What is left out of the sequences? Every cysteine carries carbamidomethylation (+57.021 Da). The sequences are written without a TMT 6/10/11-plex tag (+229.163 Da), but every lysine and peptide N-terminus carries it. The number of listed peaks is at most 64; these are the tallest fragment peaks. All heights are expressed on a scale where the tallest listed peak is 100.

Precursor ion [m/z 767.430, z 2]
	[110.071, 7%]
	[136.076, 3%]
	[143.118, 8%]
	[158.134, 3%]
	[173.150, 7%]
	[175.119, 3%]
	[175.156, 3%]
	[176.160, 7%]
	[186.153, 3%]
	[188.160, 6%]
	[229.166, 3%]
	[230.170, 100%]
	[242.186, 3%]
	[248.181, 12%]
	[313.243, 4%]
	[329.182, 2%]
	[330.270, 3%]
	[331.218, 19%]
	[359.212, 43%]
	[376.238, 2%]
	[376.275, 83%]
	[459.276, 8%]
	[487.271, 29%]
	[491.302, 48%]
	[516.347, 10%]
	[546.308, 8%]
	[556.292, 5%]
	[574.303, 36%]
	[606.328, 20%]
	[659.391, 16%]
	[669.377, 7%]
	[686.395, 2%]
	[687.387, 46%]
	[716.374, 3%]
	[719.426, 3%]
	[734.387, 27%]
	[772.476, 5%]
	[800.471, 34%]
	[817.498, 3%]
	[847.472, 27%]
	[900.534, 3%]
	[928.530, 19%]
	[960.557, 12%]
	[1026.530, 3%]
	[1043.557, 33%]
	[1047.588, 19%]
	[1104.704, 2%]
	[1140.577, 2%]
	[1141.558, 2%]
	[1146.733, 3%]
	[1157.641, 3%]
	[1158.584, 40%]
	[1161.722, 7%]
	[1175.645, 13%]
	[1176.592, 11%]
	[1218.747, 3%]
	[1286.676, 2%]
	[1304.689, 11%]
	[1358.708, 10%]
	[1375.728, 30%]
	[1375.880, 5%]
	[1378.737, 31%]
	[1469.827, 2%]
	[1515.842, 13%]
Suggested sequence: EQSLLQDDK (0.99)
Formula: C60[13C]8H114N14[15N]2O23
Theoretical neutral mass: 1532.8452 Da
Cleavages seen: 8 of 8
Residues the ladder does not order: none
Peak identities: {"y1": 376.275, "y2": 491.302, "y3": 606.328, "y4": 734.387, "y5": 847.472, "y6": 960.557, "y7": 1047.588, "y8": 1175.645, "b1": 359.212, "b2": 487.271, "b3": 574.303, "b4": 687.387, "b5": 800.471, "b6": 928.530, "b7": 1043.557, "b8": 1158.584, "y4-H2O": 716.374, "y8-H2O": 1157.641, "b3-H2O": 556.292, "b4-H2O": 669.377, "b7-NH3": 1026.530, "b8-H2O": 1140.577, "b8-NH3": 1141.558, "a1": 331.218, "a2": 459.276, "a3": 546.308, "a4": 659.391, "a5": 772.476, "a6": 900.534, "int QSL": 329.182, "tag ion": 230.170}

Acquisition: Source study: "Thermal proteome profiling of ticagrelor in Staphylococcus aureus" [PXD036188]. Taxonomy: Staphylococcus aureus. Sample conditions: tmt mix: ticagrelor doses and temperatures (2D thermal proteome profiling). Proteolytic enzyme: trypsin. The mass spectrometer was Q Exactive.